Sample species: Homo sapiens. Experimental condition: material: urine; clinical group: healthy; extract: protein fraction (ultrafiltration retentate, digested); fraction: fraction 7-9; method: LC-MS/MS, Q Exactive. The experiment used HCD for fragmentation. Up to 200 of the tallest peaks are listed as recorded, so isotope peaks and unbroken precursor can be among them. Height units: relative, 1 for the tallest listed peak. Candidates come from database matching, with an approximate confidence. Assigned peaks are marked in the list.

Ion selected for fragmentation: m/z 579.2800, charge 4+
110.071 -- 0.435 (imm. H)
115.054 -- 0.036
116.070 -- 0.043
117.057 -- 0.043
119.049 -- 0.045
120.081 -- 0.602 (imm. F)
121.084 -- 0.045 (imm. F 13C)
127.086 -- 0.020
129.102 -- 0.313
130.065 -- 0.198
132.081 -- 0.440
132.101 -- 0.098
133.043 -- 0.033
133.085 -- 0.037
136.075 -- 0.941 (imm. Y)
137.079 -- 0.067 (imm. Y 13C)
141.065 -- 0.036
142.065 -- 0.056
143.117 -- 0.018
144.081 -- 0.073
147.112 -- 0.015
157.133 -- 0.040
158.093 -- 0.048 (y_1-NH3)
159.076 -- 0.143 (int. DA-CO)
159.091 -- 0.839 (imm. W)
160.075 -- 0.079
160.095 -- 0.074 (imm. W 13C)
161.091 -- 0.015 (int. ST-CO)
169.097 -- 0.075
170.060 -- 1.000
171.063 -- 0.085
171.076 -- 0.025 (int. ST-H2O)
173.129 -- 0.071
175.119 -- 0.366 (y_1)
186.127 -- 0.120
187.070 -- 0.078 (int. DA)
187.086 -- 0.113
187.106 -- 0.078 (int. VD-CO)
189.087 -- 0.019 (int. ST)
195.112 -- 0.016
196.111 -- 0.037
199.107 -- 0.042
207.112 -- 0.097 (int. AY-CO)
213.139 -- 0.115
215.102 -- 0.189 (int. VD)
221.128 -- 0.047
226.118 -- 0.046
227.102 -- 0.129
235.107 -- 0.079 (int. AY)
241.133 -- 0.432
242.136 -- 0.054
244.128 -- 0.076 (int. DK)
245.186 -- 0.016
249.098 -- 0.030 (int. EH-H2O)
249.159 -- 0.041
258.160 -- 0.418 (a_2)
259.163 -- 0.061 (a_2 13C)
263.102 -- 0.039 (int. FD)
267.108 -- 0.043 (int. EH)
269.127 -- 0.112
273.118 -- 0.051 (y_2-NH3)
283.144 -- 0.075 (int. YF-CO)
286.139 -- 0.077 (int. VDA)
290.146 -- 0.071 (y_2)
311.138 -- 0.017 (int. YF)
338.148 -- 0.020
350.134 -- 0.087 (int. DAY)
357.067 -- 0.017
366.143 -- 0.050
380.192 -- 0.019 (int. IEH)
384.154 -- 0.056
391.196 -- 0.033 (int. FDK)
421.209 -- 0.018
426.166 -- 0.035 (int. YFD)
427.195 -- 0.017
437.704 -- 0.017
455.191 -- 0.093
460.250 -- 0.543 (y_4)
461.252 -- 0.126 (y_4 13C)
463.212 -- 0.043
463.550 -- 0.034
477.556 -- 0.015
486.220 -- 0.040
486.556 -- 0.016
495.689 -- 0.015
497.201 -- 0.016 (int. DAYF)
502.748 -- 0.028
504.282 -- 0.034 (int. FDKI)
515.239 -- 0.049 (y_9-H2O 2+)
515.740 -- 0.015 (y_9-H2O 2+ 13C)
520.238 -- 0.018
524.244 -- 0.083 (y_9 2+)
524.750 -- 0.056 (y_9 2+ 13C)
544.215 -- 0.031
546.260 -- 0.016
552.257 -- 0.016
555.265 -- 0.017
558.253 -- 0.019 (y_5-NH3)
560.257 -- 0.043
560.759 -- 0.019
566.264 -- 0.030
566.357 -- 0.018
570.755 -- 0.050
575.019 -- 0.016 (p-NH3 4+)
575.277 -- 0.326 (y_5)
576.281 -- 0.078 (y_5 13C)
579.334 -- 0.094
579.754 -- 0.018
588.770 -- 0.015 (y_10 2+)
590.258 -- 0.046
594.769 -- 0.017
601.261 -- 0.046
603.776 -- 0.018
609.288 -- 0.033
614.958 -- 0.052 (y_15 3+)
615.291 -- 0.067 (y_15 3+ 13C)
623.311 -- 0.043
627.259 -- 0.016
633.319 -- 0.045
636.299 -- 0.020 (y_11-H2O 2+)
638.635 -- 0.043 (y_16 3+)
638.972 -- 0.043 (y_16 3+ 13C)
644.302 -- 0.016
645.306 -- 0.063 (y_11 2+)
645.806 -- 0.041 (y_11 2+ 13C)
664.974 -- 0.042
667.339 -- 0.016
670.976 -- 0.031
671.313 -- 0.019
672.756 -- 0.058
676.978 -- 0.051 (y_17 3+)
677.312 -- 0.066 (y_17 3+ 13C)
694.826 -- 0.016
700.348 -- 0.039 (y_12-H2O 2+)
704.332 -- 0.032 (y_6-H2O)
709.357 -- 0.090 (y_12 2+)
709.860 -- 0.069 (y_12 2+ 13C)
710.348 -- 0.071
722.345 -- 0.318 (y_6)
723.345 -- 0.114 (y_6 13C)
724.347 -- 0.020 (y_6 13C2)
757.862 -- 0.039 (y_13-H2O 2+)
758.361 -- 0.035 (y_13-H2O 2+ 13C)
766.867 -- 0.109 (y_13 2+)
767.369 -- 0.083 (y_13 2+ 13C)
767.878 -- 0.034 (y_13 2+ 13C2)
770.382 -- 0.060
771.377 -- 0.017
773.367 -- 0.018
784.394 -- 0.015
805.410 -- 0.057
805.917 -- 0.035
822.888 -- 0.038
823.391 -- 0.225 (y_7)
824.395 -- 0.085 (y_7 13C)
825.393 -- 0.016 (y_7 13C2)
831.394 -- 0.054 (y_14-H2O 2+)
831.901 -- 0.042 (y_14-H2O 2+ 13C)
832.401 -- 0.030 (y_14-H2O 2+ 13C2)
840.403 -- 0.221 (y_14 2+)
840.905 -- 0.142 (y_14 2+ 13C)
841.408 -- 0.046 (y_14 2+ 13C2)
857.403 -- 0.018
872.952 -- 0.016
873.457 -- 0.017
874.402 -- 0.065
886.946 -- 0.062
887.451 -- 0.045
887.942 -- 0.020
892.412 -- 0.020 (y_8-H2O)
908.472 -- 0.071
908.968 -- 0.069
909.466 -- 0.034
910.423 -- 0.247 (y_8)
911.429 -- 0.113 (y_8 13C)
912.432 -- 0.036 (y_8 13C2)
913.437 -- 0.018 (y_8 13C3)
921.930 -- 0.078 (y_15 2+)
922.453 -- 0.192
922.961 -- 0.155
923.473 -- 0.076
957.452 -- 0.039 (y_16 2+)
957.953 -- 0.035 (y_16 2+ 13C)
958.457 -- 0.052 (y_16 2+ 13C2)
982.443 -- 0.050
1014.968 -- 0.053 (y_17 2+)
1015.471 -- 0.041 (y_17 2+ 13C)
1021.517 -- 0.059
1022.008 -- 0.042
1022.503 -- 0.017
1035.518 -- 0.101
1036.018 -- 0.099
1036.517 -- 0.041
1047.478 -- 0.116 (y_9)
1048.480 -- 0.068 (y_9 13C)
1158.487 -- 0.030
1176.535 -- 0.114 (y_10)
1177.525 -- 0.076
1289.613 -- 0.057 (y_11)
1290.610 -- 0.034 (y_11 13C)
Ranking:
  WVDAYFDKIEHSTFDGLDR (probable, 90%)
PTMs: none
Error: +8.9 ppm
Intensity explained: 58%
Cleavages seen: 16 of 18
Protein: Low-density lipoprotein receptor-related protein 2 (LRP2, P98164)
Protein's organism: Homo sapiens
Residues whose order the peaks leave open: W1-V2, G16-L17